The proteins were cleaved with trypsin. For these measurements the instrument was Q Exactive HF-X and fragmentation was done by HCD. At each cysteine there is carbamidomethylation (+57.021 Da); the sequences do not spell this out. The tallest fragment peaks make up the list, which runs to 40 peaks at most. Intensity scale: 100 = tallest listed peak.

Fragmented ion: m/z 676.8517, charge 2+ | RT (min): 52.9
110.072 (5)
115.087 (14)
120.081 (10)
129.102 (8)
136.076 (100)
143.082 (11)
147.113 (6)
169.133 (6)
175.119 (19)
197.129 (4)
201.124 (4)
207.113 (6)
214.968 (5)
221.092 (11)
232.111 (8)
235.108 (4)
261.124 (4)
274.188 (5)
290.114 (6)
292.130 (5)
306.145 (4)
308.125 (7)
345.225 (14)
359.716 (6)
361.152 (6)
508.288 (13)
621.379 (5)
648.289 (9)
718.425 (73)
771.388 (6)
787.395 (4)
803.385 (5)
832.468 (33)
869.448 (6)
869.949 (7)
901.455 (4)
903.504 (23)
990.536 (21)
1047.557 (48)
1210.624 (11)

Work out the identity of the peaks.
175.119: y1 +R | 274.188: y2 +V | 345.225: y3 +A | 508.288: y4 +Y | 621.379: y5 +L | 718.425: y6 +P | 359.716: y6++ | 832.468: y7 +N | 903.504: y8 +A | 990.536: y9 +S | 1047.557: y10 +G | 1210.624: y11 +Y | 143.082: b2 +AA | 306.145: b3 +Y | 115.087: a2 | 207.113: int AY-CO | 221.092: int YG | 235.108: int AY | 290.114: int YGS-H2O | 292.130: int AYG | 308.125: int YGS | 136.076: immonium Y

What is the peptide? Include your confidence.
AAYGSANPLYAVR, very strong

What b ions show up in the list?
b2 and b3.

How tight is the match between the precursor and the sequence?
The calculated m/z equals 676.8515; accordingly, the error equals +0.3 ppm.

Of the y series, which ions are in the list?
y1, y2, y3, y4, y5, y6, y7, y8, y9, y10 and y11.

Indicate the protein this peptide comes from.
Band 7 domain-containing protein (Esi_0224_0002, D8LIQ8), residues 187 to 199.